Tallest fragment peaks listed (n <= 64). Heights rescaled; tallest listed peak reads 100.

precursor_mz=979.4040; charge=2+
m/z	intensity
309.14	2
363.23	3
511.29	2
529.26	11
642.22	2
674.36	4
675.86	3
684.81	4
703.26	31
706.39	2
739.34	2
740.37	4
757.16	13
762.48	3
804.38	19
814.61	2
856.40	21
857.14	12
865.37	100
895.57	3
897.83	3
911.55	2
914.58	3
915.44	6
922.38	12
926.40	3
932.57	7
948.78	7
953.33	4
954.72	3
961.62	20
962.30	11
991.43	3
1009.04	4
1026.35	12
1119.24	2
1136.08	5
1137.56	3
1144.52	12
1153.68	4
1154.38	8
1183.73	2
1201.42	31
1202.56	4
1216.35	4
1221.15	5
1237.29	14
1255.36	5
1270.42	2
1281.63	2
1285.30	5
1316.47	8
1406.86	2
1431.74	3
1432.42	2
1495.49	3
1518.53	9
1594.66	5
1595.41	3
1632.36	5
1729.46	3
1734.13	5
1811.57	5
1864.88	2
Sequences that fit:
1) NNPNSDDGPDQTPNESEK (99%)
PTMs: none | Molecular formula: C76H116N24O37 | Calculated mass: 1956.7933 Da | Precursor error: +0.1 ppm | From protein: Tubuliform egg casing silk strands structural domain-containing protein (NPIL_571941, A0A8X6MY14) | Protein positions: 271-288 | Order not shown by the fragments: P3-N4, S5-D6, P9-D10, P13-E15, S16-E17
Labelled peaks:
309.14	2	b_3-17
363.23	3	y_3
511.29	2	unknown
529.26	11	unknown
642.22	2	b_6
674.36	4	unknown
675.86	3	unknown
684.81	4	unknown
703.26	31	y_6
706.39	2	unknown
739.34	2	b_7-18
740.37	4	unknown
757.16	13	b_7
762.48	3	unknown
804.38	19	y_7
814.61	2	unknown
856.40	21	y_16-18^2
857.14	12	unknown
865.37	100	y_16^2
895.57	3	unknown
897.83	3	unknown
911.55	2	unknown
914.58	3	unknown
915.44	6	y_8-17
922.38	12	y_17^2
926.40	3	unknown
932.57	7	unknown
948.78	7	unknown
953.33	4	unknown
954.72	3	unknown
961.62	20	unknown
962.30	11	unknown
991.43	3	unknown
1009.04	4	unknown
1026.35	12	b_10
1119.24	2	unknown
1136.08	5	unknown
1137.56	3	unknown
1144.52	12	y_10
1153.68	4	unknown
1154.38	8	b_11
1183.73	2	unknown
1201.42	31	y_11
1202.56	4	y_11 M+1
1216.35	4	unknown
1221.15	5	unknown
1237.29	14	b_12-18
1255.36	5	b_12
1270.42	2	unknown
1281.63	2	unknown
1285.30	5	unknown
1316.47	8	y_12
1406.86	2	unknown
1431.74	3	unknown
1432.42	2	unknown
1495.49	3	unknown
1518.53	9	y_14
1594.66	5	unknown
1595.41	3	unknown
1632.36	5	unknown
1729.46	3	unknown
1734.13	5	unknown
1811.57	5	b_17
1864.88	2	unknown

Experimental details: The specimen is from Nephila pilipes. Sample details: material: dragline silk. Enzyme: trypsin. Recorded on LTQ Orbitrap. Low-resolution MS/MS; allow 0.5 m/z on fragment masses.